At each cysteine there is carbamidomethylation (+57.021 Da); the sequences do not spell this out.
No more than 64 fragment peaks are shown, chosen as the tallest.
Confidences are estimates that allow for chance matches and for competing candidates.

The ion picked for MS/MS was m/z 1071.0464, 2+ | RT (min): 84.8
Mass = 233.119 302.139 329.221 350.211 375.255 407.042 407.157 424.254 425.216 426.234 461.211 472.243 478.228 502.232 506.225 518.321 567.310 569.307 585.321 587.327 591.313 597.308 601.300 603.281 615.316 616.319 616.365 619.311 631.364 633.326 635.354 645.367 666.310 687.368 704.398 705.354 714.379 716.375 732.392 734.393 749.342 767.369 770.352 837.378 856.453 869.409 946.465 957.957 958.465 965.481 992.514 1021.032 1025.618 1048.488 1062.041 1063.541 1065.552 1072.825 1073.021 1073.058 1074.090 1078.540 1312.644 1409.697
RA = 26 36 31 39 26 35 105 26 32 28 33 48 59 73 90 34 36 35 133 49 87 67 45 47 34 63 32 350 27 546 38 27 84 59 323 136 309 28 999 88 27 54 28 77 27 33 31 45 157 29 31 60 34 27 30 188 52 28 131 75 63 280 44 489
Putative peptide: ILFGSDVPYAPLTTAMDTTK (0.90)
PTMs: none | Calculated mass: 2140.0762 Da | Error: +1.0 ppm | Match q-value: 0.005 | Stretches of unproven order: F3-D6, P11-T13, A15-K20
Identified fragments: internal FGSD 407.157; b6-H2O 615.316; b6 633.326; y6 666.310; a7 704.398; y13²⁺ 705.354; b7-H2O 714.379; b7 732.392; y7-H2O 749.342; y7 767.369; y18²⁺ 957.957; b9 992.514; p-H2O²⁺ 1062.041; b10 1063.541; y10 1078.540; y12 1312.644; y13 1409.697

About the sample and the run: The sample is from Adineta vaga. Conditions of this sample: material: whole animal soluble protein extract. Digest: trypsin. Measured on timsTOF Pro.